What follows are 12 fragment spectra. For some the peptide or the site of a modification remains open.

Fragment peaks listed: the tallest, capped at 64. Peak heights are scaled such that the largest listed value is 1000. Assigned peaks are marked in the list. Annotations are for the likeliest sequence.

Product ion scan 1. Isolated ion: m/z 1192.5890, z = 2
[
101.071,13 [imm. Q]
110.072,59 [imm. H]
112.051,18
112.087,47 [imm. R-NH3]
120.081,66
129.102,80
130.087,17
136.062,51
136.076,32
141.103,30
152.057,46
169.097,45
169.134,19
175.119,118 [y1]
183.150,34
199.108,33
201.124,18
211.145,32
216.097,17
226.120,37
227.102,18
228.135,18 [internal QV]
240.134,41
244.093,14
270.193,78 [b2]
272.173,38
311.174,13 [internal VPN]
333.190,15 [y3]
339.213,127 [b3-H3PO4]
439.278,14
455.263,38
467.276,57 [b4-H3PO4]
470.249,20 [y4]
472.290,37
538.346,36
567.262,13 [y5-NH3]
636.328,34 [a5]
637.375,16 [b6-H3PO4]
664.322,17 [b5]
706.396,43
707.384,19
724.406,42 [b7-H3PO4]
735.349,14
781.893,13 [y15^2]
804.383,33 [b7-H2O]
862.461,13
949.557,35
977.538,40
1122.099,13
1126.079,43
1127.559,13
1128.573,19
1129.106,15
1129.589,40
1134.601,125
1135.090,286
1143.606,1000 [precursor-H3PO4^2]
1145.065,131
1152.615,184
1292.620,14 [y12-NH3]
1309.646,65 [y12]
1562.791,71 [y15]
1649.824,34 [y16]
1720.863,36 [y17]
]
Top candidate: RLS(ph)QVASPGVPNAQAMLNHASR
Est. probability: 90%
Elemental formula: C96H163N34O33PS; From protein: Transcriptional activator HAP2 (NCU03033, Q7SGY4); Measured neutral mass: 2383.163 Da; Order taken from the database: R1-L2, S3-V5, P8-V10, P11-N18, A20-S21

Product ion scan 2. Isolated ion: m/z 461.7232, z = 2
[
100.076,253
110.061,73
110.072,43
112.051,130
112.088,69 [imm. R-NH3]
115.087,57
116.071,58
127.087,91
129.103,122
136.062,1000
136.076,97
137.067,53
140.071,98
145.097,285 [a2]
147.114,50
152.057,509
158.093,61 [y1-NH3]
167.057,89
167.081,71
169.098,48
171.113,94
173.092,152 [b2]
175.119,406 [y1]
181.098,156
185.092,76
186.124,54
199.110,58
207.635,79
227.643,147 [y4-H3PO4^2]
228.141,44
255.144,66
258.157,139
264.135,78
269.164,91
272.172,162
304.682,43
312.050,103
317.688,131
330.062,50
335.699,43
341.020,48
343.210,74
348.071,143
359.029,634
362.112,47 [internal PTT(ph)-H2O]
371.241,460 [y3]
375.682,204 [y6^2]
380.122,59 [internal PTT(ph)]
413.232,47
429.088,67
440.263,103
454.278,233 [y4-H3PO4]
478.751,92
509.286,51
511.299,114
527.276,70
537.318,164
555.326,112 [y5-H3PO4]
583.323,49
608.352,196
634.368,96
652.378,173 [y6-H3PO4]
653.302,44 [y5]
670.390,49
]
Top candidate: ATPTT(ph)PVR
Est. probability: 98%
Elemental formula: C36H64N11O15P; From protein: Cytosolic regulator Pianissimo (NCU07854, Q7SBV4); Measured neutral mass: 921.432 Da; Order taken from the database: A1-T2, T4-T5, P6-V7

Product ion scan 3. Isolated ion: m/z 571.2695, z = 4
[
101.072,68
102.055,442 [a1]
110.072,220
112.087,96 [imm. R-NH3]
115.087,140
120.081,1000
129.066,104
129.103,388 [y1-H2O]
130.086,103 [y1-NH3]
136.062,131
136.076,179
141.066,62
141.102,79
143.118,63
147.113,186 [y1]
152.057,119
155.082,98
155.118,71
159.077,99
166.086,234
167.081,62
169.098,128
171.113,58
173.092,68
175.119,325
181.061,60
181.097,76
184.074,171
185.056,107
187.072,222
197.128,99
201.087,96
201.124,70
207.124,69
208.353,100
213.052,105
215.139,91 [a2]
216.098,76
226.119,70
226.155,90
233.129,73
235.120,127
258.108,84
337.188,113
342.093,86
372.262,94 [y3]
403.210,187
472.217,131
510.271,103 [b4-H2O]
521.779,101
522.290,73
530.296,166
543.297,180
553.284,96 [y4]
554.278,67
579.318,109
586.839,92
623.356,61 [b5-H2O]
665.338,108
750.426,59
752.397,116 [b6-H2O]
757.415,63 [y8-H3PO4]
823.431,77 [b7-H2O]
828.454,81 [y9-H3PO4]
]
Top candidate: EIERLEAEEAGEASGSAT(ph)PKK
Est. probability: 40%
Runners-up: EIERLEAEEAGEAS(ph)GSATPKK [35%]; EIERLEAEEAGEASGS(ph)ATPKK [15%]
Positional isomers that this scan does not fully resolve.
From protein: Nuclear segregation protein (NCU05304, Q7S8Z6); Measured neutral mass: 2281.049 Da

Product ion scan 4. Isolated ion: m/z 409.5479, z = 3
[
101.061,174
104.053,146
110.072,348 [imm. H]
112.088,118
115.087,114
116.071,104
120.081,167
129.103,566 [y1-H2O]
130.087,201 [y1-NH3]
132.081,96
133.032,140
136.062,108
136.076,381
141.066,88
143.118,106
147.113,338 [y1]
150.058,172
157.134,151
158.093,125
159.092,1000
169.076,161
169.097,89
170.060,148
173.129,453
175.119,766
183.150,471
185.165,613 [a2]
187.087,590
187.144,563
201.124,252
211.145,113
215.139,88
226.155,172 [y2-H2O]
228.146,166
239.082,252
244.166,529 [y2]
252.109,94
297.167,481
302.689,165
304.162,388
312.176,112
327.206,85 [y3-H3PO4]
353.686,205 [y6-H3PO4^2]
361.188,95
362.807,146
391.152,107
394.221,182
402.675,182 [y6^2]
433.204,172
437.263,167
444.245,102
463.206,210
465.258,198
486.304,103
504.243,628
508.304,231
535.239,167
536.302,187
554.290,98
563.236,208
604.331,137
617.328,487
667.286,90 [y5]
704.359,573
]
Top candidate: VLPIHNQT(ph)PK
Est. probability: 99%
Elemental formula: C52H88N15O17P; From protein: PHD finger domain-containing protein (NCU00045, Q7RWS7); Measured neutral mass: 1225.622 Da; Order taken from the database: V1-I4, N6-T8

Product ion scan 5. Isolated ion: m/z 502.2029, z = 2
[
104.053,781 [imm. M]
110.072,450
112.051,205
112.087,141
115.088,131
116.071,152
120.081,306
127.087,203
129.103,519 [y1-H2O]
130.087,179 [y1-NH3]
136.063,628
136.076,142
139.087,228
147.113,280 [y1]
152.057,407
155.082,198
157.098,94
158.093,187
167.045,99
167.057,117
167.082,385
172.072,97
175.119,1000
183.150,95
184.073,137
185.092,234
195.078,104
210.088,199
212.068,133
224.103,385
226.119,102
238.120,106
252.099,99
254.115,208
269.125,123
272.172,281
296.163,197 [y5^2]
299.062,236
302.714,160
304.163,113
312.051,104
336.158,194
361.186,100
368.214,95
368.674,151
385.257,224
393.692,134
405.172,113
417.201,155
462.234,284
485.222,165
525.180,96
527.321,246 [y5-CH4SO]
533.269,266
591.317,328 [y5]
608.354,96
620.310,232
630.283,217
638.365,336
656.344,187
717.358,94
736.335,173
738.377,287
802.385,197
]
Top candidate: MS(ph)NPSM(ox)IK
Est. probability: 90%
Elemental formula: C37H67N10O16PS2; From protein: Probable pyridoxal 5'-phosphate synthase subunit pdx-1 (pdx-1, Q9C1K6); Measured neutral mass: 1002.391 Da; Order taken from the database: M1-N3, P4-I7

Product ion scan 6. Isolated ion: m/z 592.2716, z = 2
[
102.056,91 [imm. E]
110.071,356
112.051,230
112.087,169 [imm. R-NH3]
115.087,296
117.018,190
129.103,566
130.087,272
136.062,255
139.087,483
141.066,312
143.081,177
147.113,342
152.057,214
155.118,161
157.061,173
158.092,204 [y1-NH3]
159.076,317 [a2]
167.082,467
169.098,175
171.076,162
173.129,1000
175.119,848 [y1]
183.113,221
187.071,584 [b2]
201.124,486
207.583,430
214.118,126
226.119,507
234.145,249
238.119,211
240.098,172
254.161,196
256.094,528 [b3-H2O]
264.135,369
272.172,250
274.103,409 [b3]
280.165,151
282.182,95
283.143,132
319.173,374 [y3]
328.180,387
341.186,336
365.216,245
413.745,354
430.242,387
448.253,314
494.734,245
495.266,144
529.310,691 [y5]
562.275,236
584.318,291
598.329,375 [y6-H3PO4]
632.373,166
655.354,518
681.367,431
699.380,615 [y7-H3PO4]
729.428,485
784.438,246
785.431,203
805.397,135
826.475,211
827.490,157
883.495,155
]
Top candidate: GESITS(ph)PISGR
Est. probability: 98%
Elemental formula: C45H79N14O21P; From protein: IDC1 protein (ham-5, V5IN79); Measured neutral mass: 1182.529 Da; Order taken from the database: G1-E2, I4-S6, P7-I8, S9-G10

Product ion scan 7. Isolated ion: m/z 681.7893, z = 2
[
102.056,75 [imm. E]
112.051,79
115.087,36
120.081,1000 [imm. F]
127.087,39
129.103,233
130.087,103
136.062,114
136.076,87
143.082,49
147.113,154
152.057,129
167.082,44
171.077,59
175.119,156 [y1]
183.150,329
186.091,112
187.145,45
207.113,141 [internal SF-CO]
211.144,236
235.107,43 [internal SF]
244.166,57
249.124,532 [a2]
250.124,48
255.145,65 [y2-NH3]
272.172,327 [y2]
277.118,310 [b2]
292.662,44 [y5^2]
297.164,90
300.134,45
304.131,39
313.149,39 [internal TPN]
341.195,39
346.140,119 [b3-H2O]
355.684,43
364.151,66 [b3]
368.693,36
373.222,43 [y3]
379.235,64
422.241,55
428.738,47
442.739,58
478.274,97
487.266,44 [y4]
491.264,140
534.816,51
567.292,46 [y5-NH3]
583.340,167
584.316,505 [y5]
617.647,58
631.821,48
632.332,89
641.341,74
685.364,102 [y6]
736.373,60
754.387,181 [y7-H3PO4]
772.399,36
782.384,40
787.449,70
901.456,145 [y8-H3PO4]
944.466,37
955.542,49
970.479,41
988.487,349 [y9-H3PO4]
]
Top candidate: FESFS(ph)TPNTPR
Est. probability: 95%
Elemental formula: C57H84N15O22P; From protein: Phospholipase D1 (NCU03955, Q7RZB3); Measured neutral mass: 1361.564 Da; Order taken from the database: F1-E2, F4-S5

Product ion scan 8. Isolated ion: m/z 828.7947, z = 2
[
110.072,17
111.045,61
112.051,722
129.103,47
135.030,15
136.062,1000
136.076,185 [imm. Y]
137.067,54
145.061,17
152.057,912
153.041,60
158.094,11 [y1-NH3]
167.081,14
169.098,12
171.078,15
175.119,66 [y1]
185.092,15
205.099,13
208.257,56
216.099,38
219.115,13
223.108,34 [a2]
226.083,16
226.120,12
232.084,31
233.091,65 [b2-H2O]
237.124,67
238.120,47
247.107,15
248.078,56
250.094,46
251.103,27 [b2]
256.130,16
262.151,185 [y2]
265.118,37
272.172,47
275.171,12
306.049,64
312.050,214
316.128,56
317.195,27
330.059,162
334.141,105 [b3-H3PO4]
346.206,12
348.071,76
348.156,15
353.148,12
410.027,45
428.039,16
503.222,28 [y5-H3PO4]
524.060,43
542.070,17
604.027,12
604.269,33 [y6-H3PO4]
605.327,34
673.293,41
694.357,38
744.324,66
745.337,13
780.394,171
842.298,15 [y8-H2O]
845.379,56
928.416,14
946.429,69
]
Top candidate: YST(ph)YTTASTGS(ph)DSR
Est. probability: 20%
Runners-up: YSTYT(ph)TASTGS(ph)DSR [20%]; YSTYTTAS(ph)TGS(ph)DSR [15%]; YSTYTT(ph)ASTGS(ph)DSR [10%]
Positional isomers that this scan does not fully resolve.
Measured neutral mass: 1655.575 Da

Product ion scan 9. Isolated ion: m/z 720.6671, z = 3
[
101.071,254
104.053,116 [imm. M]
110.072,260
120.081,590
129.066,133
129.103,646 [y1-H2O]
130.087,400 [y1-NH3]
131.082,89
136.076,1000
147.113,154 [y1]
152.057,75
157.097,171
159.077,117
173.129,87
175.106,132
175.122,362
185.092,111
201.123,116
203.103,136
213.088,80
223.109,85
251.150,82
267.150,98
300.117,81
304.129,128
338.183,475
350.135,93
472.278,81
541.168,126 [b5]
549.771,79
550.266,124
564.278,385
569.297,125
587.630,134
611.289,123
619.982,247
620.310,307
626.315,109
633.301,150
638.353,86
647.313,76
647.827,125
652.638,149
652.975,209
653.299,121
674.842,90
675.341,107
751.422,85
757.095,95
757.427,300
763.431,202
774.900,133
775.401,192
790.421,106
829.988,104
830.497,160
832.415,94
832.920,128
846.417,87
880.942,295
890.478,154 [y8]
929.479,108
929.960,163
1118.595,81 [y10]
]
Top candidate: T(ph)SASNPMSSVDLSTIEEALK
Est. probability: 20%
Runners-up: TSAS(ph)NPMSSVDLSTIEEALK [20%]; TS(ph)ASNPMSSVDLSTIEEALK [15%]
Positional isomers that this scan does not fully resolve.
Measured neutral mass: 2158.979 Da

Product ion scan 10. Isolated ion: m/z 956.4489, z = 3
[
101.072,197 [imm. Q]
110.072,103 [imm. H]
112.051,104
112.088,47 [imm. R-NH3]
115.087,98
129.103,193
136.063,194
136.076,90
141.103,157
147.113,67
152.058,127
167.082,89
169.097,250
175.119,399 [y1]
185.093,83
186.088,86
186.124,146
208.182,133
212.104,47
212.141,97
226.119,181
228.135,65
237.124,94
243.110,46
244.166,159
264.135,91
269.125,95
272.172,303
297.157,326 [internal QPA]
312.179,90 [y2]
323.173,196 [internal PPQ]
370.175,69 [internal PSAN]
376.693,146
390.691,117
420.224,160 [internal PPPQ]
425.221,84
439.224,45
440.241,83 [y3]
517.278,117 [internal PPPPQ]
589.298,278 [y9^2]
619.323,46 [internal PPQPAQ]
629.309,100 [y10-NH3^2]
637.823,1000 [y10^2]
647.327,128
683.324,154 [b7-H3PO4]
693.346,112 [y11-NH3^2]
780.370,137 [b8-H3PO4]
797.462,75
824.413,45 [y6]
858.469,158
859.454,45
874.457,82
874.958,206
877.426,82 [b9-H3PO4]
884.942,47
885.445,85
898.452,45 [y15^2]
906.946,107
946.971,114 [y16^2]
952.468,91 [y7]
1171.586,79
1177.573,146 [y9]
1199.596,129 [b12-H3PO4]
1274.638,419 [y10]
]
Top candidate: LPSANMS(ph)PPPPQPAQPPQQQQQQHR
Est. probability: 90%
Runners-up: LPS(ph)ANMSPPPPQPAQPPQQQQQQHR [10%]
Positional isomers that this scan does not fully resolve.
Elemental formula: C119H188N39O40PS; From protein: MADS-box MEF2 type transcription factor MIG1 (NCU02558, Q7SHQ7); Measured neutral mass: 2866.325 Da; Order taken from the database: L1-P9, P11-Q15, P17-Q18

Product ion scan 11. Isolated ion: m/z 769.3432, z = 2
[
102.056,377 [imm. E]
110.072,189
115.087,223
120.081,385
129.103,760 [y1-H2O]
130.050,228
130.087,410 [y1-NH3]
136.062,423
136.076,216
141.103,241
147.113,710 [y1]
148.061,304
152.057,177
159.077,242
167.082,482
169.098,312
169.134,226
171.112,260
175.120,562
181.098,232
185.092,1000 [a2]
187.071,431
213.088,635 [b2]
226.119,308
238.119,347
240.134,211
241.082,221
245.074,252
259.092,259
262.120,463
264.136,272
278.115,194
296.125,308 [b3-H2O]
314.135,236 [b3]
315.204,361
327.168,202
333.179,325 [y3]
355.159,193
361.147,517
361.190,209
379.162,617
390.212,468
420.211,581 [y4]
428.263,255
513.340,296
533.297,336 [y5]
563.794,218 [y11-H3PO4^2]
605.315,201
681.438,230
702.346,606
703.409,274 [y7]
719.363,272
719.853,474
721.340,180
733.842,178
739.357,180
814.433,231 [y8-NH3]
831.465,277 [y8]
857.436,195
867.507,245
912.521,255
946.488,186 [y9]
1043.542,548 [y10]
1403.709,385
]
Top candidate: DPTT(ph)PDQGLLSGEK
Est. probability: 99%
Elemental formula: C61H101N16O28P; From protein: Zn(2)-C6 fungal-type domain-containing protein (NCU09214, Q7S3A2); Measured neutral mass: 1536.672 Da; Order taken from the database: D1-P2, G8-L9, G12-E13

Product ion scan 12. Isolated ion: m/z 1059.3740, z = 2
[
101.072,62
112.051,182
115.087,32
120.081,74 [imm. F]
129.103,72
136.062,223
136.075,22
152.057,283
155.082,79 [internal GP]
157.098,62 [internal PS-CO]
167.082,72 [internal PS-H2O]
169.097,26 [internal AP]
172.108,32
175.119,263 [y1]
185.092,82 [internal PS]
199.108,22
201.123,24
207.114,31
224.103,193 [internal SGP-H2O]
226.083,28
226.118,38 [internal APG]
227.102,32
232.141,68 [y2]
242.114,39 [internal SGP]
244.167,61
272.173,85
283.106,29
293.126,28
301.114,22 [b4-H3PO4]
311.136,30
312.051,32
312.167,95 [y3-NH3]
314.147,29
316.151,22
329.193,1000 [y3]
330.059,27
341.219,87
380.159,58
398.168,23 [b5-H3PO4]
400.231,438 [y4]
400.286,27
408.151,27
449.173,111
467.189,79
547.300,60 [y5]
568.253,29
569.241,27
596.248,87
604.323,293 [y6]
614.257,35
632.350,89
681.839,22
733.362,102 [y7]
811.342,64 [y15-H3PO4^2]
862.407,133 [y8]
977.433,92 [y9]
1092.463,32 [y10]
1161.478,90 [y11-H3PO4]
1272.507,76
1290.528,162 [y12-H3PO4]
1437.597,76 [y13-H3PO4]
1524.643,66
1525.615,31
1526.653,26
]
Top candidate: SS(ph)SGPSFES(ph)DDEEGFAPGR
Est. probability: 40%
Runners-up: SSS(ph)GPSFES(ph)DDEEGFAPGR [40%]; S(ph)SSGPSFES(ph)DDEEGFAPGR [20%]
Positional isomers that this scan does not fully resolve.
From protein: Lysophospholipase nte1 (nte1, Q7S8J1); Measured neutral mass: 2116.733 Da

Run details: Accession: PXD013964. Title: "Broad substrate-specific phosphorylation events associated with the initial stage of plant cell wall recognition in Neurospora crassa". Species: Neurospora crassa. Peptides were produced with trypsin as the protease. Instrument | Q Exactive.